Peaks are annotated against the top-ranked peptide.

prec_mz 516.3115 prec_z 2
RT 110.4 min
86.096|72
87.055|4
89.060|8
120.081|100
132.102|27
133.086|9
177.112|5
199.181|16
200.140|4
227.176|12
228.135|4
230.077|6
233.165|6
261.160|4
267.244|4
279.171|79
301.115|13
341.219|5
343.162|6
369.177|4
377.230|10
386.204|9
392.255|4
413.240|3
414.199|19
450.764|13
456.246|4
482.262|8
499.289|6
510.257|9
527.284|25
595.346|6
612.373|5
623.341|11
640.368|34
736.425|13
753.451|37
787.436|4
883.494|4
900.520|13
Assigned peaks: 132.10 y1 +L, 279.17 y2 +F, 392.26 y3 +I, 227.18 b2 +II, 413.24 b4 +AD, 527.28 b5 +N, 640.37 b6 +I, 753.45 b7 +I, 900.52 b8 +F, 261.16 y2-H2O, 787.44 y7-H2O, 510.26 b5-NH3, 623.34 b6-NH3, 736.43 b7-NH3, 883.49 b8-NH3, 199.18 a2, 499.29 a5, 612.37 a6, 200.14 int. NI-CO, 228.14 int. NI, 230.08 int. DN, 301.12 int. ADN, 341.22 int. NII, 343.16 int. DNI, 414.20 int. IADN, 456.25 int. DNII, 86.10 imm(L/I), 87.06 imm(N), 120.08 imm(F)
Rank 1: IIADNIIFL
Probability correct: 0.99
Monoisotopic mass: 1030.6063 Da | Precursor mass error: +2.1 ppm | Matched intensity: 87% | Backbone bonds with an ion: 6 of 8 | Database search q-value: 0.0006 | Protein match: Single-stranded DNA-binding protein, mitochondrial (SSBP1, Q04837) | Taxon: Homo sapiens | Measured neutral mass: 1030.608 Da | Residues whose order the peaks leave open: A3-D4

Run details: Material from Homo sapiens was analysed. Sample details: run type: fraction series; strain: SK-N-MC expressing HLA-A*02:01; material: cells; health: Ewing sarcoma; treatment: interferon gamma; dose: 100 IU/mL; time: 24 h; extract: HLA class I peptides (bb7.2 immunoprecipitation); fraction: 1. No protease was added before measurement. These are HCD spectra acquired on Orbitrap Fusion.